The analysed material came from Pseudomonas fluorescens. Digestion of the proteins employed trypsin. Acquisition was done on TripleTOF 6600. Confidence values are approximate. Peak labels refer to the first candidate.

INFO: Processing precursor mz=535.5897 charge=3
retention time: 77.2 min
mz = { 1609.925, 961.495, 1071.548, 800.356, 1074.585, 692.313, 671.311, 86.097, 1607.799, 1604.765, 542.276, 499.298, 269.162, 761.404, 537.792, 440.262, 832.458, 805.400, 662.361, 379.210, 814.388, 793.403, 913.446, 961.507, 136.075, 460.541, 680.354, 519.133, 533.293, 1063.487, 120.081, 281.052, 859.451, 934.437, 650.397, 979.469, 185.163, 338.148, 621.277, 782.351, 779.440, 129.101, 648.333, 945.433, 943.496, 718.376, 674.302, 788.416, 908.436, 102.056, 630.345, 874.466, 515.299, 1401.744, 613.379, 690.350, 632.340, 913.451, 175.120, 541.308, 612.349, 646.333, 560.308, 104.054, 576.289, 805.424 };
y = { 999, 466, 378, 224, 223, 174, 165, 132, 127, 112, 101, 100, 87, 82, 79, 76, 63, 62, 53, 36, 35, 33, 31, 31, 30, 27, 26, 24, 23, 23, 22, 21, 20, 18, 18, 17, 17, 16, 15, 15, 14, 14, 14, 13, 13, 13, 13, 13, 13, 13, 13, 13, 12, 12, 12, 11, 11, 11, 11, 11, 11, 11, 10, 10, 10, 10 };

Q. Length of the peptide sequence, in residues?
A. It has 13 residues.

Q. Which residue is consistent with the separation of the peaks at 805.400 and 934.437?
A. Peak-to-peak difference 129.037; matches glutamate (E), residue mass 129.043.

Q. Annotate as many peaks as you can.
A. y1 +R (175.12), y3 +GF (379.21), y4 +Y (542.28), y5 +E (671.31), y6 +E (800.36), y7 +L (913.45), b3 +EHA (338.15), b5 +PW (621.28), b6 +A (692.31), b7 +L (805.40), b8 +E (934.44), b9 +E (1063.49), y6-H2O (782.35), b6-H2O (674.30), a1 (102.06), immonium L/I (86.10), immonium F (120.08), immonium Y (136.08)

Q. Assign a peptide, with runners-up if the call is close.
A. EHAPWALEEYGFR
Est. probability: 99%